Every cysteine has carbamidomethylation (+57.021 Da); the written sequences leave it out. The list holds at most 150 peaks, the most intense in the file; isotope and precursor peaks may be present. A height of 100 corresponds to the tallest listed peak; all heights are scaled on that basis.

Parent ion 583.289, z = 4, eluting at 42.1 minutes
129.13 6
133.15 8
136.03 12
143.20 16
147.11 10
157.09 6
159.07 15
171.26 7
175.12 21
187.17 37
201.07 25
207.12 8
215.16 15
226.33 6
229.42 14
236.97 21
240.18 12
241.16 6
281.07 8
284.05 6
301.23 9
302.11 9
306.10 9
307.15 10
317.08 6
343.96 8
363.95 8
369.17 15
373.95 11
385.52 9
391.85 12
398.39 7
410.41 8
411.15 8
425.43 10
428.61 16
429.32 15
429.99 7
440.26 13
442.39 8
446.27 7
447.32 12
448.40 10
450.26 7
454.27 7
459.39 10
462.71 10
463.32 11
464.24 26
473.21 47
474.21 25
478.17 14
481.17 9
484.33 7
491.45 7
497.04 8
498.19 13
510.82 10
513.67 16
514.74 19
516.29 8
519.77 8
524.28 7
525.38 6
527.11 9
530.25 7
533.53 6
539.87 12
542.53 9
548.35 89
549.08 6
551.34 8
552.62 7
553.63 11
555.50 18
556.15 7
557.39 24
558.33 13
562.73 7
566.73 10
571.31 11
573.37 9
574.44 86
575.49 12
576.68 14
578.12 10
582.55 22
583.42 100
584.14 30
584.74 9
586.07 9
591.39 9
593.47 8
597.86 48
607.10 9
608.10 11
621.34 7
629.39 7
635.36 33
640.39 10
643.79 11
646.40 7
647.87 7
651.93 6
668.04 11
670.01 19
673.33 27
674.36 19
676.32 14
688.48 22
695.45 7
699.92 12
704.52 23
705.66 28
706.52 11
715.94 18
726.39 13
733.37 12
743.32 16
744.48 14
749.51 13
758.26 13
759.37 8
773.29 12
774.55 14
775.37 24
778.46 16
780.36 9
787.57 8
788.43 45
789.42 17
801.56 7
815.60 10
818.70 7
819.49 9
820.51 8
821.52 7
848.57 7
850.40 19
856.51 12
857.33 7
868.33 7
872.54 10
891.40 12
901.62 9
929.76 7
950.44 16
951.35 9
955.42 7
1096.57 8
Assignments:
- y1, 175.12
- y4, 473.21
- y5, 574.44
- y6, 673.33
- y7, 788.43
- y13^2, 688.48
- b5, 516.29
- b6, 573.37
- b10, 955.42
- b12^2, 557.39
- b14^2, 635.36
- y1-H2O, 157.09
- b12-H2O^2, 548.35
- b13-H2O^2, 597.86
- y5 isotope, 575.49
- y7 isotope, 789.42
Call: VAHAHGPDAVASVGCLDVTPNSR (confidence 99%)
Modifications: only the fixed ones | Share of listed intensity explained: 24% | Backbone bonds with an ion: 10 of 22 | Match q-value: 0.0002 | Source protein: N-carbamyl-L-amino acid hydrolase (Amidase, hydantoinase/carbamoylase family) (TK0001_4815, A0A2N9AVX6) | Location: 252-274 | Order taken from the database: V1-H5, P7-V10, A11-S12, V13-G14, C15-L16, P20-S22

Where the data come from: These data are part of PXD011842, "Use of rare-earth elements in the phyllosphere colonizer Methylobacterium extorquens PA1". Organism of origin: Methylorubrum extorquens PA1. The sample: strain: PA1; material: bacterial cells; setting: in planta (Arabidopsis thaliana phyllosphere). Protein cleavage by trypsin. Fragmentation: HCD; instrument: Orbitrap Fusion. Fragment masses are of low resolution, good to about 0.5 m/z.